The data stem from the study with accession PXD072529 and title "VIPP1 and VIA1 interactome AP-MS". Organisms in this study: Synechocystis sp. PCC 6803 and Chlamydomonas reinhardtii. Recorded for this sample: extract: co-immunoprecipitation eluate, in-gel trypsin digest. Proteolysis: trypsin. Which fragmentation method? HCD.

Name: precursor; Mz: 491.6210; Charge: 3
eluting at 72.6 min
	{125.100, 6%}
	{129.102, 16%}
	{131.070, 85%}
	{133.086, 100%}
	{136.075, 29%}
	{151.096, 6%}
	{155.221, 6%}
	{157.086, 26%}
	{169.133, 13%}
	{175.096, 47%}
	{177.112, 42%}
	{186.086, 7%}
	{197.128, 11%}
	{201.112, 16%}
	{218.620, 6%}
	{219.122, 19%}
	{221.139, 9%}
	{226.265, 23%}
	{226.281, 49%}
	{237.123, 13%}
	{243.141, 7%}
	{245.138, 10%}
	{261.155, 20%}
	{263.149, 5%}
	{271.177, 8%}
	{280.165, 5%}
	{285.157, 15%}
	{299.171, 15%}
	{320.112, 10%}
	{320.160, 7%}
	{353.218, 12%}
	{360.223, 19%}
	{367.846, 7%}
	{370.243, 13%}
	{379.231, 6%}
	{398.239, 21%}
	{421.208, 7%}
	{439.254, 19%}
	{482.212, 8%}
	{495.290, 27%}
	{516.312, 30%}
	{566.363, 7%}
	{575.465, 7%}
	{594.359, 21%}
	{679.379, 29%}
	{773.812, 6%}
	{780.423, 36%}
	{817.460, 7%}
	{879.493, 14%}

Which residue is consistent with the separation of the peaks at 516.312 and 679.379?
A gap of 163.067 fits tyrosine (Y), residue mass 163.063.

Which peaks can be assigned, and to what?
m/z 129.102: y1-H2O
m/z 136.075: Y immonium
m/z 186.086: internal-GGA
m/z 261.155: y2
m/z 271.177: a4
m/z 285.157: internal-GGAV
m/z 299.171: b4
m/z 320.160: internal-YGV
m/z 360.223: y3
m/z 370.243: a5
m/z 398.239: b5
m/z 421.208: internal-VTYG
m/z 495.290: b6
m/z 516.312: y5
m/z 566.363: a7
m/z 594.359: b7
m/z 679.379: y6
m/z 780.423: y7
m/z 879.493: y8

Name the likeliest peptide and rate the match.
LGGAVPVVTYGVVNK 99%

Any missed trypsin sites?
No.